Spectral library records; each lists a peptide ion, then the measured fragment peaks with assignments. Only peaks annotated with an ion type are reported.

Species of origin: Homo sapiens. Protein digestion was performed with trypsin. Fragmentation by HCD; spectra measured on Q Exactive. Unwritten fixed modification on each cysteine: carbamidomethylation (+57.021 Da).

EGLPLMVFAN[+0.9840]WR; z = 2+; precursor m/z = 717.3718
120.082 16 imm. F
175.120 11 y1
183.150 41 int LP-CO
187.073 29 b2
211.145 34 int LP
300.160 8 b3
361.200 100 y2
476.229 9 y3
547.263 9 y4
694.341 33 y5
793.409 31 y6
924.448 56 y7
1037.540 13 y8
1134.589 40 y9
Certainty: secure, 99%

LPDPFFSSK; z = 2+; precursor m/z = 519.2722
120.082 22 imm. F
129.104 12 y1-H2O
130.087 6 y1-NH3
147.115 9 y1
183.151 11 a2
321.180 7 y3
326.175 6 b3
356.689 19 y6^2
462.731 24 y8^2
468.253 10 y4
615.320 6 y5
694.363 7 y6-H2O
712.370 100 y6
827.405 25 y7
924.447 23 y8
Certainty: secure, 99%